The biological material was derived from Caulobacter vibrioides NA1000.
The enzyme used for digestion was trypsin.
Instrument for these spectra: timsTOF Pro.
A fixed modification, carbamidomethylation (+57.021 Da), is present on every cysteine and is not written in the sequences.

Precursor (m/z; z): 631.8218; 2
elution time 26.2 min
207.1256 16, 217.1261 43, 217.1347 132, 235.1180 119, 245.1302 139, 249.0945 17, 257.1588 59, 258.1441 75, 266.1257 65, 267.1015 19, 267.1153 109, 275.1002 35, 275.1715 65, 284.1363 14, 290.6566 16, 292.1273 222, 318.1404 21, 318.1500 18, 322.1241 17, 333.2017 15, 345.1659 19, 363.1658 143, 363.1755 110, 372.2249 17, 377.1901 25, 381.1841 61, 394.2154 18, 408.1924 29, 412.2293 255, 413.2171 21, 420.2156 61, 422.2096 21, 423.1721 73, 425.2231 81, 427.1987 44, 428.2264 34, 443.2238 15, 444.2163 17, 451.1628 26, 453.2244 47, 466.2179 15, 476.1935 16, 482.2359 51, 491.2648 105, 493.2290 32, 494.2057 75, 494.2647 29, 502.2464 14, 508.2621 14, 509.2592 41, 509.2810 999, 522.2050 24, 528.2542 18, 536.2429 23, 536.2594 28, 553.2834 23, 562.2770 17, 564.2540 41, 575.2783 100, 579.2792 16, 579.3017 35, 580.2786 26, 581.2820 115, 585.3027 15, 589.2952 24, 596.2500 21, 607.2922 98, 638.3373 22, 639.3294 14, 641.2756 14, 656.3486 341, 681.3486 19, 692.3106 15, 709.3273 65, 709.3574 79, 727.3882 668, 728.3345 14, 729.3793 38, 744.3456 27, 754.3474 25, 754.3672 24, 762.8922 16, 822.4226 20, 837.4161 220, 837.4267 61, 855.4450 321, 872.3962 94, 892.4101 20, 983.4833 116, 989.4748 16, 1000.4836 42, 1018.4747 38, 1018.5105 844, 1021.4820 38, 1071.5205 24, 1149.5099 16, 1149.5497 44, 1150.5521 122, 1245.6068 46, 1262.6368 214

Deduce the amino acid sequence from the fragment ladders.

The 2+ precursor ion, m/z 631.8218, has neutral mass 1261.629 Da.

From the C-terminus, the y series, with water plus one proton (19.018) as its origin:
y2 275.1715: +256.1537 = maybe K + Q; order not shown
y3 412.2293: +137.0578 = H
y4 509.2810: +97.0517 = P
y5 656.3486: +147.0676 = F
y6 727.3882: +71.0396 = A
y7 855.4450: +128.0568 = Q
y8 1018.5105: +163.0655 = Y
y9 1149.5497: +131.0392 = M
Step from the last y ion to MH+: 113.09 = L/I

The b ions, taken from the N-terminus, build up from a proton (1.007):
b2 245.1302: +244.1229 = maybe F + P, or L/I + M; order not shown
b3 408.1924: +163.0622 = Y
b4 536.2594: +128.0670 = Q
b5 607.2922: +71.0328 = A
b6 754.3672: +147.0750 = F

Combined: LMYQAFPH{256.1537}. These steps give only the mass of each gap. Read L as L or I.

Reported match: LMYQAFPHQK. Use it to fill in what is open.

- QK: calculated 256.154, observed 256.1537
Calculated mass 1261.628 Da; observed 1261.629 Da.

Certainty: 0.99
Fragment assignments: 207.1256 is int(PH-CO), 217.1347 is a2+, 235.1180 is int(PH), 245.1302 is b2+, 257.1588 is y2-H2O+, 258.1441 is y2-NH3+, 266.1257 is int(HQ), 275.1715 is y2+, 292.1273 is int(YQ), 363.1658 is int(YQA), 363.1755 is int(PHQ), 408.1924 is b3+, 412.2293 is y3+, 423.1721 is int(MYQ), 428.2264 is y7++, 453.2244 is int(AFPH), 494.2057 is int(MYQA), 508.2621 is a4+, 509.2810 is y4+, 536.2594 is b4+, 575.2783 is y9++, 607.2922 is b5+, 639.3294 is y5-NH3+, 656.3486 is y5+, 727.3882 is y6+, 754.3672 is b6+, 855.4450 is y7+, 1018.5105 is y8+, 1149.5497 is y9+, 1262.6368 is prec+